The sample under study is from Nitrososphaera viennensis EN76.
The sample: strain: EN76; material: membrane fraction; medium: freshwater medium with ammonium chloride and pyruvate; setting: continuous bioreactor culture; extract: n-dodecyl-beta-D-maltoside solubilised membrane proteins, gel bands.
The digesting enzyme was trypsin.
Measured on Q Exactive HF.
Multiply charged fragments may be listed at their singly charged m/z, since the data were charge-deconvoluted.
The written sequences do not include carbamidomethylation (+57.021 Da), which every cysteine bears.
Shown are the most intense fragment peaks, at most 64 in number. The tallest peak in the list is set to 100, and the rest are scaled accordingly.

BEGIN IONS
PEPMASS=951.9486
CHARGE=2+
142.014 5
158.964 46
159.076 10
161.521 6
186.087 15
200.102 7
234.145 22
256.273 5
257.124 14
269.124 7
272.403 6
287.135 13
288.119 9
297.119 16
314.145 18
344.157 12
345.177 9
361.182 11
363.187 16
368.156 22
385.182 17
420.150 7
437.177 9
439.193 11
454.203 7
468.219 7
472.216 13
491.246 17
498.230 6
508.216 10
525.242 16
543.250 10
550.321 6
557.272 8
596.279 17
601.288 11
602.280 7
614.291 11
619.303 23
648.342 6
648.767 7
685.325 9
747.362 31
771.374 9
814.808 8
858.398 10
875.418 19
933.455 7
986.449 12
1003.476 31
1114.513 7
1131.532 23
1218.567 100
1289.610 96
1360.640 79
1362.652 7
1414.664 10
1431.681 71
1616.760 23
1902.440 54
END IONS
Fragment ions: 234.15 y2, 363.19 y3, 491.25 y4, 619.30 y5, 747.36 y6, 875.42 y7, 1003.48 y8, 1131.53 y9, 1218.57 y10, 1289.61 y11, 1360.64 y12, 1431.68 y13, 1616.76 y15, 159.08 b2, 287.14 b3, 344.16 b4, 472.22 b5, 543.25 b6, 614.29 b7, 685.33 b8, 345.18 y3-H2O, 601.29 y5-H2O, 602.28 y5-NH3, 858.40 y7-NH3, 986.45 y8-NH3, 1114.51 y9-NH3, 557.27 y9-H2O 2+, 1414.66 y13-NH3, 771.37 y14-H2O 2+, 269.12 b3-H2O, 454.20 b5-H2O, 525.24 b6-H2O, 596.28 b7-H2O, 186.09 internal QG, 200.10 internal AQ, 257.12 internal QQ, 314.15 internal QGQ, 385.18 internal QQQ
Potential peptides:
  SAQGQAAASQQQQQQESK (confidence 99%)
Calculated mass: 1901.8827 Da
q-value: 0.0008
Peptide ends: one end was not made by the enzyme